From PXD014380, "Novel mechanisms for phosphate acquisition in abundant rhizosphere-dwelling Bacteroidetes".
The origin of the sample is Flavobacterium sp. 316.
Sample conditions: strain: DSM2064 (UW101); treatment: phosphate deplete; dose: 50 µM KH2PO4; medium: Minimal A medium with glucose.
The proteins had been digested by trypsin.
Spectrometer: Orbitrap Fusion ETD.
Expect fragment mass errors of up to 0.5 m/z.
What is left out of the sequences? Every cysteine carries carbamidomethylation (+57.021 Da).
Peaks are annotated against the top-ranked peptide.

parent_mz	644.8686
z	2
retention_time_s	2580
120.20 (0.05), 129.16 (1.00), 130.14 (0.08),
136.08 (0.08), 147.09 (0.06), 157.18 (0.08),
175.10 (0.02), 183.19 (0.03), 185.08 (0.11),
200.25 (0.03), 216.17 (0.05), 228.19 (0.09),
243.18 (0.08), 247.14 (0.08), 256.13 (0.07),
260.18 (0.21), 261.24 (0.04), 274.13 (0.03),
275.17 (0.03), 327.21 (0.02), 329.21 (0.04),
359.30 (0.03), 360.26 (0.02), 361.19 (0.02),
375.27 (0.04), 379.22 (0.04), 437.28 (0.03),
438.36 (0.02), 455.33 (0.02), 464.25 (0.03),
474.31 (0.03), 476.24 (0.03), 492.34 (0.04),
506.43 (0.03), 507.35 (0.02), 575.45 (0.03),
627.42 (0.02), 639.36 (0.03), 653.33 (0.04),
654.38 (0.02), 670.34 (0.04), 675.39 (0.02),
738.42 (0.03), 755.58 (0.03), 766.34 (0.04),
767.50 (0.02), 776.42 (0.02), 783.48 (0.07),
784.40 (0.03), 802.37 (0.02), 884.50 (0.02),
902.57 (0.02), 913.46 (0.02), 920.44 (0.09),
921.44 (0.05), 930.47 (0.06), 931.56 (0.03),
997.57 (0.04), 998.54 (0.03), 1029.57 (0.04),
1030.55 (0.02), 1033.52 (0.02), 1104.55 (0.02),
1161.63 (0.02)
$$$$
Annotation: 260.18 is y2 +KL | 359.30 is y3 +V | 506.43 is y4 +F | 997.57 is y8 | 455.33 is b3 +KYY | 670.34 is b5 +TN | 783.48 is b6 +I | 930.47 is b7 +F | 1029.57 is b8 +V | 243.18 is y2-NH3 | 274.13 is b2-H2O | 437.28 is b3-H2O | 653.33 is b5-NH3 | 766.34 is b6-NH3 | 913.46 is b7-NH3 | 120.20 is immonium F | 136.08 is immonium Y | 654.38 is b5-NH3 M+1 | 767.50 is b6-NH3 M+1 | 784.40 is b6 M+1 | 931.56 is b7 M+1 | 998.54 is y8 M+1 | 1030.55 is b8 M+1
Interpretation: KYYTNIFVKL [0.99]
Modifications: none
Molecular formula: C64H97N13O15
Precursor error: -0.0 ppm
Share of listed intensity explained: 29%
Neutral mass: 1287.723 Da
Residues the ladder does not order: K1-Y2, T4-N5, K9-L10